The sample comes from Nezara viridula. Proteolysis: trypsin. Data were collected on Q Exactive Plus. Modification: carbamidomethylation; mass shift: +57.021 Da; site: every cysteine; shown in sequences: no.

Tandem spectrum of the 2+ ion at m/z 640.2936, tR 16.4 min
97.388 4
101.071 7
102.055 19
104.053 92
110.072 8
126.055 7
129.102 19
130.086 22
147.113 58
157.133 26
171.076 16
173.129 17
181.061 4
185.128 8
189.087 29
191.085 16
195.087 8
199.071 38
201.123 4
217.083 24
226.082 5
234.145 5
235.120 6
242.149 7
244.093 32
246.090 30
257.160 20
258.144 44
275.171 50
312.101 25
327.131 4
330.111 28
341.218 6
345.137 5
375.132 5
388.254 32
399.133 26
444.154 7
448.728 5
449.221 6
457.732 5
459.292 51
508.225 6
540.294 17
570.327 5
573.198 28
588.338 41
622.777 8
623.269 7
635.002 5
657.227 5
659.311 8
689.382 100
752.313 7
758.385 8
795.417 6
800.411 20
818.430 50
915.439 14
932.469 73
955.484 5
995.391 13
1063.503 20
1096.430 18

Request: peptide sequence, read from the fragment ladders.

From precursor m/z 640.2936 and charge 2+, the neutral mass comes to 1278.573 Da.

We read the y series from the C-terminus, starting from water plus a proton (19.018):
y1 147.113: +128.095 = K
y2 275.171: +128.058 = Q
y3 388.254: +113.083 = L/I
y4 459.292: +71.038 = A
y5 588.338: +129.046 = E
y6 689.382: +101.044 = T
y7 818.430: +129.048 = E
y8 932.469: +114.039 = N
y9 1063.503: +131.034 = M
What is left from the last y ion to MH+: 216.08 = a gap that could be D + T, or E + S

Combined: [gap 216.08]MNETEALQK. These steps give only the mass of each gap. Any L could be I.

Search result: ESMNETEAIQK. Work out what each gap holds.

ES accounts for the 216.08 gap (calc. 216.075).
Calculated mass 1278.576 Da; observed 1278.573 Da.

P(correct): 99%
Fragment annotation:
- y1, 147.113
- y2, 275.171
- y3, 388.254
- y4, 459.292
- y5, 588.338
- y6, 689.382
- y7, 818.430
- y8, 932.469
- y9, 1063.503
- b2, 217.083
- y1-18, 129.102
- y1-17, 130.086
- y2-18, 257.160
- y2-17, 258.144
- y5-18, 570.327
- y7-18, 800.411
- y8-17, 915.439
- y8-18^2, 457.732
- b2-18, 199.071
- b3-18, 330.111
- b4-18, 444.154
- b5-18, 573.198
- a1, 102.055
- a2, 189.087
- int AI-28, 157.133
- int AI, 185.128
- int NE-18, 226.082
- int IQ, 242.149
- int NE, 244.093
- int MN, 246.090
- int MNE, 375.132
- immonium Q, 101.071
- immonium M, 104.053